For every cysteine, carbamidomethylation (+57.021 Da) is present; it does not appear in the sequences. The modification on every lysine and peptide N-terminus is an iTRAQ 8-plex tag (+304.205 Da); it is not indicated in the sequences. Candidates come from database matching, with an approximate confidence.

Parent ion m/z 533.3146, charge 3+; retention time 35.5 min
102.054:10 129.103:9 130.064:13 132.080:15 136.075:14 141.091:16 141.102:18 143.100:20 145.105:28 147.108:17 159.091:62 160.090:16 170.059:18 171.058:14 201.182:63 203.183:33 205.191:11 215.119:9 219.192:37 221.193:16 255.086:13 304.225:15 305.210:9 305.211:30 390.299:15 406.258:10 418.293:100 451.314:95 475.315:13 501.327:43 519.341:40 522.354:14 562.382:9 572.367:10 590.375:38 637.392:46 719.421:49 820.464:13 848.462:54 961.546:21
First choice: LTAEELWK (secure)
PTMs: only the fixed ones | Elemental formula: C60[13C]14H120N16[15N]2O20 | Calculated mass: 1596.9337 Da | Backbone bonds with an ion: 7 of 7 | Observed mass: 1596.922 Da
Peak labels: {"b1": 418.293, "y1": 451.314, "Imm-W": 159.091, "b5": 848.462, "b4": 719.421, "y2": 637.392, "b2-H2O": 501.327, "b2": 519.341, "b3": 590.375, "whole tag": 305.211, "b6": 961.546, "a1": 390.299, "a5": 820.464, "Imm-E": 102.054, "b3-H2O": 572.367, "a3": 562.382}

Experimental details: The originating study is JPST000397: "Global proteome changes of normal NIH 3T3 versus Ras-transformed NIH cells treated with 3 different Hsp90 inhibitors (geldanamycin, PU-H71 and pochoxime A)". The sample was sourced from Mus musculus. The protease used was trypsin. Note that the instrument was TripleTOF 5600.